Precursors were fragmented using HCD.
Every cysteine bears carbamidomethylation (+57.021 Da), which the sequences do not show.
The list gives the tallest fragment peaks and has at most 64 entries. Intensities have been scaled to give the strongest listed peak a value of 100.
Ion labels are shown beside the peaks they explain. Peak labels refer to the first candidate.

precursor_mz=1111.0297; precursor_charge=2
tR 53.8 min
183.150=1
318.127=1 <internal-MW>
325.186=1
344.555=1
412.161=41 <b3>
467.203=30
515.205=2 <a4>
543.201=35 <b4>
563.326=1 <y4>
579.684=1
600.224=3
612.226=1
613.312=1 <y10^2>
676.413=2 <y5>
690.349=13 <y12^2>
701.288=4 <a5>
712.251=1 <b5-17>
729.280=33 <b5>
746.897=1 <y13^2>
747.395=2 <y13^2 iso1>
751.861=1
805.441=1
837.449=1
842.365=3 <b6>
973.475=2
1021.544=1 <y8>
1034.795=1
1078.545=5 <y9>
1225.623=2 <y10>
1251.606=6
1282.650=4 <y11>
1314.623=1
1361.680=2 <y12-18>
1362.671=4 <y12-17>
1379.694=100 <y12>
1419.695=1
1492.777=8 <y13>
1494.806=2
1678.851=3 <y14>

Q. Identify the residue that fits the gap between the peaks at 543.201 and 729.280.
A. With a residue mass of 186.079, tryptophan (W) matches the gap of 186.079.

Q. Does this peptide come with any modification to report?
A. Yep: cyclisation to pyroglutamate on the N-terminus.

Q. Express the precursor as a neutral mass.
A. 2220.045 Da, found by subtracting 1.00728 from the m/z and multiplying the difference by 2.

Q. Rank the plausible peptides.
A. [Gln->pyro-Glu]-QWNMWIPGFGSEEIRPYK
Confidence in the match: confident, 99%
Other candidates: none in contention

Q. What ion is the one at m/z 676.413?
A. The identity of the m/z 676.413 peak is y5: the last 5 residues (IRPYK), charge 1+.